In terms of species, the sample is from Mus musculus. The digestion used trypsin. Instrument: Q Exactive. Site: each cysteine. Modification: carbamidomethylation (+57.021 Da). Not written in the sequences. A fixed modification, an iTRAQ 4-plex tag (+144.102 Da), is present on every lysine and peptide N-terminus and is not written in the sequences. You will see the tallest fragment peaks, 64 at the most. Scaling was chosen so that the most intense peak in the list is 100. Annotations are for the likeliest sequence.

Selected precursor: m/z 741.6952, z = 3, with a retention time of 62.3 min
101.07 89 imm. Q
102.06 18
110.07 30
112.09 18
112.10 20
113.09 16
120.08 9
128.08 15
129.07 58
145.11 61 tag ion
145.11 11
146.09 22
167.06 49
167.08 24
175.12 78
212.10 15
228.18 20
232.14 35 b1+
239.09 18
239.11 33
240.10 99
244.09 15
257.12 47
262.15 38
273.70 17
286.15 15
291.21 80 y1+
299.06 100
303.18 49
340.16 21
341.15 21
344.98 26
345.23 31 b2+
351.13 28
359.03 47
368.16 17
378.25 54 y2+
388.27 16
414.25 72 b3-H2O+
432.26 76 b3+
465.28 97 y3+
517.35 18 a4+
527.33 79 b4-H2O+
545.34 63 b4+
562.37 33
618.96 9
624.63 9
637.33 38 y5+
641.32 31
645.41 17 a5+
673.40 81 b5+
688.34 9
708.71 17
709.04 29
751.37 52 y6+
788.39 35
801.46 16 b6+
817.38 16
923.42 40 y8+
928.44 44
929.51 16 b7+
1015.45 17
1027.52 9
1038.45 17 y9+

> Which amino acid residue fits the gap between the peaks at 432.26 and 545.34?
Subtraction gives 113.08, which matches the residue mass of leucine or isoleucine (L/I) (113.08).

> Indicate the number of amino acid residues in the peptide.
The peptide has 18 residues.

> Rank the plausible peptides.
- SLSLQQQQQDGDNGDSSK - very strong

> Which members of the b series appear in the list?
b1, b2, b3, b4, b5, b6 and b7.

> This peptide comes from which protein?
Ubiquitin carboxyl-terminal hydrolase 47 (Usp47, Q8BY87), residues 882 to 899.

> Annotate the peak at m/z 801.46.
It is b6+ at m/z 801.46: the first 6 residues (SLSLQQ), charge 1+.